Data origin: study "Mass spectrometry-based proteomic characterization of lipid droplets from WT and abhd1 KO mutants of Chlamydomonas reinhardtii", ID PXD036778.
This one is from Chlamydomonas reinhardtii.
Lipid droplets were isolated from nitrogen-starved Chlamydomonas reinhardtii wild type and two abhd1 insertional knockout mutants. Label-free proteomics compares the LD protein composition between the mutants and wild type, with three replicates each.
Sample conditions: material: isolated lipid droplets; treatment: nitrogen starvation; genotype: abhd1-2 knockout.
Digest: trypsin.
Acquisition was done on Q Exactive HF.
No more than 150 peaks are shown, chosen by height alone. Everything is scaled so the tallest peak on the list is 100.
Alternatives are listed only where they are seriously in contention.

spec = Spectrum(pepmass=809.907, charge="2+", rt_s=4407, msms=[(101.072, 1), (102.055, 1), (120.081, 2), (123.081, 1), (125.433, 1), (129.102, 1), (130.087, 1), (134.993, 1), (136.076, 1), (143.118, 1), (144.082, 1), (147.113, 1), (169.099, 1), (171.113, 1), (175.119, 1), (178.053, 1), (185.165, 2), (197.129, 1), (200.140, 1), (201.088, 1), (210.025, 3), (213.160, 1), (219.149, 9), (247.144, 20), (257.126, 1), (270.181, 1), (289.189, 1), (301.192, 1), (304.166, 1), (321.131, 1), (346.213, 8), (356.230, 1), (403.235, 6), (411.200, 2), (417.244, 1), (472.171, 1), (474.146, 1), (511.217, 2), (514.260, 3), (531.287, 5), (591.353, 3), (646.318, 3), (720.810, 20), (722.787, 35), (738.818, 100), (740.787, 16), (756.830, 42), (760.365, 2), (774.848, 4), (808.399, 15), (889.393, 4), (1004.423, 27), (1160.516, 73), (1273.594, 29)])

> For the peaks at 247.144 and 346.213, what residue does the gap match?
The match is valine (V): gap 99.069, residue mass 99.068.

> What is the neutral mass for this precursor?
A neutral mass of 1617.799 Da follows from (m/z − 1.00728) × 2.

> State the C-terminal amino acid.
It is lysine (K).

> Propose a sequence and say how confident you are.
FVVIGVDENDQNAAK (prob. 99%)

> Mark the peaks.
y11+ at 1160.516; y12+ at 1273.594; y9+ at 1004.423; b2+ at 247.144; a2+ at 219.149; b3+ at 346.213; y4+ at 403.235; y5+ at 531.287; y8+ at 889.393; y5-NH3+ at 514.260; y6+ at 646.318; y7+ at 760.365; internal-VI-CO at 185.165; imm F at 120.081; internal-VIG at 270.181; internal-DEND at 474.146; internal-VI at 213.160; y1-H2O+ at 129.102; y1+ at 147.113; y2-H2O+ at 200.140; y3+ at 289.189; internal-IG at 171.113; internal-NAA at 257.126; y1-NH3+ at 130.087; internal-IG-CO at 143.118; imm E at 102.055; imm Q at 101.072

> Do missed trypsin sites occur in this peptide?
Zero.

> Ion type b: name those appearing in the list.
b2 and b3.

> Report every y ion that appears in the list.
y1, y3, y4, y5, y6, y7, y8, y9, y11 and y12.